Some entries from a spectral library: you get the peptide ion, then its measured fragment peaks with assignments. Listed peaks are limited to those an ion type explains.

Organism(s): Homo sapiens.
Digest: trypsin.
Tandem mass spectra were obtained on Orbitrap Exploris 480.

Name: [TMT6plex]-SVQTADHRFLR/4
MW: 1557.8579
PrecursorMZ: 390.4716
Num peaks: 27
120.081 37 Imm-F
158.092 6 y1-NH3
175.119 31 y1
230.170 76 whole tag
271.176 2 y2-NH3
288.203 5 y2
289.207 26 a1
317.202 65 b1
388.276 23 a2
398.256 3 b2-H2O
416.271 34 b2
418.245 3 y3-NH3
435.271 18 y3
508.275 4 y8^2
516.336 2 a3
526.323 6 b3-H2O
544.329 9 b3
554.320 3 internal HRFL
574.346 17 y4-NH3
591.377 5 y4
711.404 30 y5-NH3
728.430 100 y5
826.433 7 y6-NH3
843.459 4 y6
897.469 3 y7-NH3
914.491 7 y7
1126.578 5 y9-NH3
Certainty: 0.99

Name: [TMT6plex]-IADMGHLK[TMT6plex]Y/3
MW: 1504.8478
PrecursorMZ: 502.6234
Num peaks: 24
136.076 2 Imm-Y
167.093 8 internal GH-CO
195.087 7 internal GH
223.155 5 internal HL-CO
230.170 63 whole tag
251.150 3 internal HL
315.259 13 a1
326.128 3 internal MGH
343.254 17 b1
395.245 2 y4^2
414.291 11 b2
427.721 2 b6^2
471.348 6 internal LK[TMT6plex]
529.318 100 b3
539.339 43 y2
632.363 6 a4
652.423 30 y3
660.358 32 b4
689.385 7 a5
717.379 82 b5
789.481 3 y4
826.445 18 a6
846.500 3 y5
854.438 3 b6
Certainty: 0.99

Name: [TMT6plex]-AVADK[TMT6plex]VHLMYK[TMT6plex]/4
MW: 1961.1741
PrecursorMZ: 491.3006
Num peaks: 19
136.075 7 Imm-Y
223.155 2 internal HL-CO
230.170 71 whole tag
251.150 2 internal HL
273.212 4 a1
301.207 10 b1
376.275 25 y1
400.274 12 b2
429.337 3 internal K[TMT6plex]V-CO
457.333 3 internal K[TMT6plex]V
471.312 7 b3
539.338 36 y2
586.338 37 b4
670.378 37 y3
783.462 13 y4
1014.669 97 a6
1042.664 100 b6
1151.727 22 a7
1179.724 21 b7
Certainty: 0.99